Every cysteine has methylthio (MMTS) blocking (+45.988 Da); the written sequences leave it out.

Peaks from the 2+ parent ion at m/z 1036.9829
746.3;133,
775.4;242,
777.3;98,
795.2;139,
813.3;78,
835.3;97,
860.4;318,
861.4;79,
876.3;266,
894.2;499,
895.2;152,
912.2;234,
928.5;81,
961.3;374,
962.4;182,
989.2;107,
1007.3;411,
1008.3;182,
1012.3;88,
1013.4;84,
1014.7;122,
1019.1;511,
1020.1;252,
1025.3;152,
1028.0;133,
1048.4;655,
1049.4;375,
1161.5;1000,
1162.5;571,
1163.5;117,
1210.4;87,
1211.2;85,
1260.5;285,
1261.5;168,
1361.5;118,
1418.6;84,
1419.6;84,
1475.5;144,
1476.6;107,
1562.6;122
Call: SYMESGGTVLSTNWNEVAK
ID confidence: 99%
PTMs: none | Calculated monoisotopic mass: 2071.9521 Da | Cleavages seen: 9 of 18 | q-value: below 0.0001 | Protein's organism: Bemisia tabaci
Explained peaks:
y10 1161.5
y9 1048.4
y10 iso1 1162.5
b9-18 894.2
b10-18 1007.3
y9 iso1 1049.4
y8 961.3
y7 860.4
y11 1260.5
b9 912.2
y8 iso1 962.4
b10-18 iso1 1008.3
y11 iso1 1261.5
b10 1025.3
b9-18 iso1 895.2
b8-18 795.2
p-18^2 1028.0
y6 746.3
y15 1562.6
y12 1361.5
y13 1418.6
y13 iso1 1419.6
y7 iso1 861.4
b8 813.3

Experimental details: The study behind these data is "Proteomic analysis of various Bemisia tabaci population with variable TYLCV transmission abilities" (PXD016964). organism=Bemisia tabaci. Protease used: trypsin. For these measurements the instrument was LTQ Orbitrap Velos. Expect fragment mass errors of up to 0.5 m/z.